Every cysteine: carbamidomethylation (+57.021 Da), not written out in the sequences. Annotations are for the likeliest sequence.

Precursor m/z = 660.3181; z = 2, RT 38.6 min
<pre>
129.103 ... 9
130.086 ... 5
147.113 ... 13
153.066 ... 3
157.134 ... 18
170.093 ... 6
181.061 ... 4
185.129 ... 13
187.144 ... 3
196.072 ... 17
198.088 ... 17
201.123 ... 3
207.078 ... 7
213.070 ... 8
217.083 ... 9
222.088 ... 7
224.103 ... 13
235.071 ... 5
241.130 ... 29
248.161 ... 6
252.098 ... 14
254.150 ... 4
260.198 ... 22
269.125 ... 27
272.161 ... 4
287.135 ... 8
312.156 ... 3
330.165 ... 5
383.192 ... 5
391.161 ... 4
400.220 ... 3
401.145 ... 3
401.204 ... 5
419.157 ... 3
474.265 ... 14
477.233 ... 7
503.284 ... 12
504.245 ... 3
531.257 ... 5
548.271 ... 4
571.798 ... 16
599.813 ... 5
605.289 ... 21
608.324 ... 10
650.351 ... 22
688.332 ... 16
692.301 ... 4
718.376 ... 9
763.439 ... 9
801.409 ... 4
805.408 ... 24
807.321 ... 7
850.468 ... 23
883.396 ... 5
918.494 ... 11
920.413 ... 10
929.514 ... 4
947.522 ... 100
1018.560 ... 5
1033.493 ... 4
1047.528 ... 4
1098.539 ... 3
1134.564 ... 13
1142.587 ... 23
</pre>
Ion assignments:
692.301  y5+
807.321  y6+ +D
920.413  y7+ +I
1033.493  y8+ +I
287.135  b3+ +TGQ
400.220  b4+ +I
269.125  b3-H2O+
383.192  b4-NH3+
Likeliest peptide: TGQIIDIDECR
Chance of being right: 75%

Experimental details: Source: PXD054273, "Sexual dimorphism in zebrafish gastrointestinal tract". Origin (species): Danio rerio. Sample details: material: gastrointestinal tract. The sample was digested using trypsin. Mass spectrometer: Q Exactive HF. Fragmentation method: HCD.